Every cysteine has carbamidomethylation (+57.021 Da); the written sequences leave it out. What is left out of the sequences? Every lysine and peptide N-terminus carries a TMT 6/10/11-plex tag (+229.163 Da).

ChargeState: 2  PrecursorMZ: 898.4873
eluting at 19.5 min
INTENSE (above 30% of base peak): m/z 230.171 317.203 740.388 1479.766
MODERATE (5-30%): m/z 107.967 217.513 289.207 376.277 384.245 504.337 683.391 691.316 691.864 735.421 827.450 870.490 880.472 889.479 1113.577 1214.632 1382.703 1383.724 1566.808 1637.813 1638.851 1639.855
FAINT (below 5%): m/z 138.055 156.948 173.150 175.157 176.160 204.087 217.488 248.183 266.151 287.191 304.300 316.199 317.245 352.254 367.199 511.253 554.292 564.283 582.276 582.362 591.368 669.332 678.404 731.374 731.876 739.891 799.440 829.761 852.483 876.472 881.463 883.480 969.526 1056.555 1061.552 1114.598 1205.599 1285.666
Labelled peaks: 740.388 y13++; 317.203 b1; 1479.766 y13; 230.171 cleaved tag; 827.450 b7; 289.207 a1; 735.421 y5; 376.277 y1; 1382.703 y12; 889.479 parent-H2O++; 1214.632 y10; 880.472 b8-H2O; 1113.577 y9; 504.337 y2; 683.391 b5; 691.864 y12++; 678.404 y4; 591.368 y3; 1061.552 b9; 969.526 y7; 1285.666 y11; 731.876 y13-NH3++; 731.374 y13-H2O++; 1205.599 b11; 881.463 y6-NH3; 1056.555 y8; 511.253 internal PPATGS; 266.151 internal PPA; 367.199 internal PPAT
Likeliest peptide: SPPATGSAYGSSQK (0.99)
Mods: only the fixed ones
Molecular formula: C72[13C]8H128N18[15N]2O26
Calculated monoisotopic mass: 1794.9518 Da
Precursor error: +4.6 ppm
Bonds covered: 12 of 13
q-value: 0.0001
Precursor neutral mass: 1794.960 Da

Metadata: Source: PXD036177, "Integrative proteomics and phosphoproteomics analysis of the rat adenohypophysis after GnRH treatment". Origin (species): Rattus norvegicus. Sample details: material: adenohypophysis; multiplexed conditions: negative control and GnRH (gonadorelin) treated. Digest: trypsin. The mass spectrometer used was Q Exactive HF, with HCD as the fragmentation method.